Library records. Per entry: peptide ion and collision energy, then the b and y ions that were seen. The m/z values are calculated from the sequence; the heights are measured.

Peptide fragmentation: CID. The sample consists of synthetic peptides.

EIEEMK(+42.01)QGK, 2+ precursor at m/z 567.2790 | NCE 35
[502.298, 100] "y4"
[633.339, 88] "y5"
[762.381, 62] "y6"
[332.193, 53] "y3"
[891.424, 53] "y7"
[446.216, 36] "y7++"
[204.134, 25] "y2"
[502.758, 13] "y8++"
[372.177, 11] "b3"
[802.365, 10] "b6"
[243.134, 9] "b2"
[632.260, 8] "b5"
[930.424, 7] "b7"
[501.219, 6] "b4"
[987.445, 6] "b8"
[381.694, 5] "y6++"
[317.173, 1] "y5++"

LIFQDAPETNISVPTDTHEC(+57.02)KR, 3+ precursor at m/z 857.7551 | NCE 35
[942.449, 100] "y16++"
[1035.481, 60] "y18++"
[977.968, 43] "y17++"
[1173.045, 42] "y20++"
[830.394, 28] "y6"
[1099.511, 24] "y19++"
[572.264, 23] "y9++"
[829.402, 11] "y14++"
[688.366, 10] "b6"
[785.419, 8] "b7"
[729.346, 7] "y5"
[1015.509, 7] "b9"
[1143.521, 7] "y9"
[665.314, 6] "y11++"
[415.701, 5] "y6++"
[617.329, 5] "b5"
[621.798, 4] "y10++"
[721.856, 4] "y12++"
[778.878, 4] "y13++"
[1129.552, 4] "b10"
[1428.737, 4] "b13"
[502.302, 3] "b4"
[914.462, 3] "b8"
[990.489, 3] "b18++"
[1242.636, 3] "b11"
[365.177, 2] "y5++"
[374.244, 2] "b3"
[463.245, 2] "y3"
[473.214, 2] "y7++"
[523.738, 2] "y8++"
[592.287, 2] "y4"
[945.421, 2] "y7"
[1055.010, 2] "b19++"
[1046.468, 1] "y8"

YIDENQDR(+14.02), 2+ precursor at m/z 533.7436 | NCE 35
[790.333, 100] "y6"
[277.155, 19] "b2"
[546.263, 11] "y4"
[675.306, 8] "y5"
[392.182, 6] "b3"
[521.224, 5] "b4"
[432.220, 4] "y3"
[304.162, 3] "y2"
[878.353, 3] "b7"
[189.135, 2] "y1"
[395.670, 2] "y6++"
[452.212, 2] "y7++"
[635.267, 1] "b5"
[763.326, 1] "b6"
[903.417, 1] "y7"

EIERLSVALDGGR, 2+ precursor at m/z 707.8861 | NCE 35
[1126.610, 100] "b10"
[289.162, 65] "y3"
[643.365, 35] "y12++"
[522.301, 26] "y10++"
[1011.583, 24] "b9"
[404.189, 20] "y4"
[588.310, 15] "y6"
[827.462, 13] "b7"
[586.823, 11] "y11++"
[774.410, 11] "y8"
[887.495, 11] "y9"
[620.830, 9] "b12++"
[687.378, 9] "y7"
[898.499, 9] "b8"
[1285.722, 9] "y12"
[449.753, 7] "b8++"
[528.278, 7] "b4"
[641.362, 7] "b5"
[344.193, 4] "y7++"
[372.177, 4] "b3"
[517.273, 4] "y5"
[728.394, 4] "b6"
[1240.653, 4] "b12"
[294.659, 2] "y6++"
[444.251, 2] "y9++"
[563.809, 2] "b10++"
[592.320, 2] "b11++"
[1043.596, 2] "y10"

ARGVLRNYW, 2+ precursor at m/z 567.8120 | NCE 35
[907.478, 100] "y7"
[384.235, 74] "b4"
[465.767, 57] "b8++"
[327.214, 43] "b6++"
[751.389, 43] "y5"
[497.319, 22] "b5"
[205.097, 17] "y1"
[228.146, 17] "b2"
[368.160, 17] "y2"
[638.305, 17] "y4"
[653.421, 9] "b6"
[850.457, 9] "y6"
[482.203, 4] "y3"
[532.293, 4] "y8++"

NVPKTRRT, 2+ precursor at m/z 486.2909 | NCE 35
[379.735, 100] "y6++"
[426.762, 72] "b7++"
[758.463, 17] "y6"
[214.119, 14] "b2"
[348.711, 14] "b6++"
[429.269, 11] "y7++"
[696.415, 8] "b6"
[276.167, 6] "y2"

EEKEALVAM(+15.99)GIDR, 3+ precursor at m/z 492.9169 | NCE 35
[339.666, 100] "y6++"
[460.251, 95] "y4"
[607.287, 83] "y5"
[678.324, 58] "y6"
[481.260, 38] "y9++"
[389.200, 34] "y7++"
[304.147, 28] "y5++"
[290.146, 19] "y2"
[400.213, 14] "b7++"
[403.230, 13] "y3"
[799.420, 13] "b7"
[509.250, 12] "b9++"
[435.732, 11] "b8++"
[700.351, 10] "b6"
[609.829, 9] "y11++"
[777.392, 8] "y7"
[445.742, 7] "y8++"
[537.760, 5] "b10++"
[594.302, 5] "b11++"
[175.119, 4] "y1"
[202.119, 3] "y3++"
[870.457, 3] "b8"
[350.679, 2] "b6++"
[387.187, 2] "b3"
[587.267, 2] "b5"
[651.816, 2] "b12++"
[230.629, 1] "y4++"
[258.619, 1] "b4++"
[259.092, 1] "b2"

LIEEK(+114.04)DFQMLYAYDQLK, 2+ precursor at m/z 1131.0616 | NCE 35
[900.446, 100] "y7"
[737.383, 82] "y6"
[1013.530, 62] "y8"
[1534.725, 59] "y12"
[1144.571, 50] "y9"
[1419.698, 45] "y11"
[1074.520, 43] "y16++"
[1361.677, 43] "b10"
[1524.740, 40] "b11"
[666.346, 36] "y5"
[1272.629, 33] "y10"
[503.282, 24] "y4"
[1595.777, 21] "b12"
[727.398, 20] "b5"
[1248.593, 20] "b9"
[1758.841, 19] "b13"
[1017.977, 18] "y15++"
[842.425, 17] "b6"
[989.494, 17] "b7"
[888.935, 15] "y13++"
[1117.552, 15] "b8"
[953.456, 14] "y14++"
[1776.863, 12] "y13"
[1873.868, 9] "b14"
[388.255, 8] "y3"
[1058.009, 5] "b16++"
[485.261, 4] "b4"
[879.924, 3] "b13++"
[1905.905, 3] "y14"
[762.874, 2] "b11++"
[798.392, 2] "b12++"
[1001.467, 2] "b15++"
[356.218, 1] "b3"
[507.269, 1] "y8++"
[624.800, 1] "b9++"
[681.342, 1] "b10++"
[710.352, 1] "y11++"
[937.438, 1] "b14++"

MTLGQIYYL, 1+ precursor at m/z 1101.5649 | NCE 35
[970.524, 100] "y8"
[807.407, 37] "b7"
[644.344, 31] "b6"
[869.477, 13] "y7"
[531.260, 8] "b5"
[756.393, 6] "y6"
[571.313, 3] "y4"
[699.371, 2] "y5"
[458.229, 1] "y3"

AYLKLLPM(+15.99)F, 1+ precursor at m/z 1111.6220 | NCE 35
[702.455, 100] "b6"
[589.371, 13] "b5"
[946.543, 10] "b8"
[410.174, 5] "y3"
[523.258, 4] "y4"
[476.287, 3] "b4"
[764.438, 3] "y6"
[799.508, 3] "b7"
[348.192, 2] "b3"
[877.522, 2] "y7"
[636.343, 1] "y5"

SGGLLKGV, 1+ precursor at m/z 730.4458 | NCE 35
[428.250, 100] "b5"
[613.367, 53] "b7"
[315.166, 37] "b4"
[303.203, 32] "y3"
[556.345, 25] "b6"
[416.287, 13] "y4"
[586.392, 6] "y6"
[529.371, 2] "y5"

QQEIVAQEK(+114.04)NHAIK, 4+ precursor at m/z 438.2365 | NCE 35
[576.810, 100] "y9++"
[417.898, 64] "y10+++"
[384.876, 60] "y9+++"
[499.251, 31] "b4"
[541.291, 30] "y8++"
[468.293, 18] "y4"
[477.262, 18] "y7++"
[598.320, 18] "b5"
[626.344, 16] "y10++"
[412.741, 15] "y6++"
[361.196, 9] "y8+++"
[584.801, 8] "b9++"
[535.278, 6] "b13+++"
[386.167, 4] "b3"
[455.593, 4] "y11+++"
[497.583, 4] "b12+++"
[582.336, 4] "y5"
[147.113, 2] "y1"
[260.197, 2] "y2"
[291.672, 2] "y5++"
[318.510, 2] "y7+++"
[473.904, 2] "b11+++"
[669.357, 2] "b6"
[682.886, 2] "y11++"
[747.407, 2] "y12++"
[130.602, 1] "y2++"
[257.124, 1] "b2"
[331.234, 1] "y3"

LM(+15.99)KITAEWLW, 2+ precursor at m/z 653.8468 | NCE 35
[551.802, 100] "b9++"
[1102.597, 58] "b9"
[803.433, 52] "b7"
[989.512, 33] "b8"
[504.261, 26] "y3"
[603.353, 22] "b5"
[318.181, 20] "y2"
[205.097, 18] "y1"
[495.260, 18] "b8++"
[502.306, 17] "b4"
[674.391, 14] "b6"
[1046.567, 13] "y8"
[633.303, 9] "y4"
[704.340, 9] "y5"
[261.127, 8] "b2"
[389.222, 8] "b3"
[597.305, 8] "y9++"
[805.388, 7] "y6"
[918.472, 5] "y7"
[523.787, 4] "y8++"
[302.180, 2] "b5++"
[402.220, 1] "b7++"

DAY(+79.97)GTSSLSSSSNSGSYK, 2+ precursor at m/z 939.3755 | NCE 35
[1003.433, 100] "y10"
[916.401, 55] "y9"
[875.318, 43] "b8"
[1203.549, 35] "y12"
[1290.581, 31] "y13"
[829.369, 30] "y8"
[1116.517, 29] "y11"
[1448.650, 23] "y15"
[846.343, 22] "y16++"
[742.337, 21] "y7"
[655.305, 11] "y6"
[541.262, 10] "y5"
[588.170, 9] "b5"
[962.350, 9] "b9"
[1391.629, 9] "y14"
[454.230, 8] "y4"
[881.862, 8] "y17++"
[430.101, 6] "b3"
[458.704, 6] "y9++"
[675.202, 6] "b6"
[487.122, 5] "b4"
[762.234, 5] "b7"
[1424.521, 5] "b14"
[310.176, 4] "y2"
[397.208, 4] "y3"
[1049.382, 4] "b10"
[1136.414, 4] "b11"
[724.829, 3] "y15++"
[1337.489, 3] "b13"
[1481.543, 3] "b15"
[1731.638, 3] "b17"
[1223.446, 2] "b12"
[1568.575, 2] "b16"